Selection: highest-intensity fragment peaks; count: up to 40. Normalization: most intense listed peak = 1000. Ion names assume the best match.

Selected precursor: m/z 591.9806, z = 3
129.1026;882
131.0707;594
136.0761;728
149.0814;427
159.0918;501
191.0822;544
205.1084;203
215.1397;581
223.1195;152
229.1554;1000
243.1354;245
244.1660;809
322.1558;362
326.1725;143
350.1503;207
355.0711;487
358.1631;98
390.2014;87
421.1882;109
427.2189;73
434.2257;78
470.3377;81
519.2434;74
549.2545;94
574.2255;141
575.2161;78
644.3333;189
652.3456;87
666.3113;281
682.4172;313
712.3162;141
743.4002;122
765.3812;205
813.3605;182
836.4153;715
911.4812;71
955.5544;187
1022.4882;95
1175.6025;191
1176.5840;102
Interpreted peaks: 244.1660 y2, 470.3377 y4, 682.4172 y6, 911.4812 y8, 1175.6025 y10, 652.3456 y11++, 243.1354 b2, 358.1631 b3, 129.1026 y1-H2O, 215.1397 a2, 326.1725 int. PDL, 136.0761 Imm-Y
Candidate peptides:
1. LEDLKTYNDPDLLPK, 99%
Modified residues: none
Calculated monoisotopic mass: 1772.9196 Da
Explained intensity: 36%
Protein: FACT complex subunit (PF3D7_0517400, Q8I3T4)
Position in protein: 625-639
Taxon: Plasmodium falciparum
Observed mass: 1772.920 Da
Order not shown by the fragments: L1-E2, T6-Y7, N8-D9, P10-D11, P14-K15

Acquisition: The sample was taken from Plasmodium falciparum 3D7. Conditions of this sample: strain: 3D7. Digested with trypsin. The peptide ions were fragmented by HCD; the mass spectrometer was Q Exactive HF-X.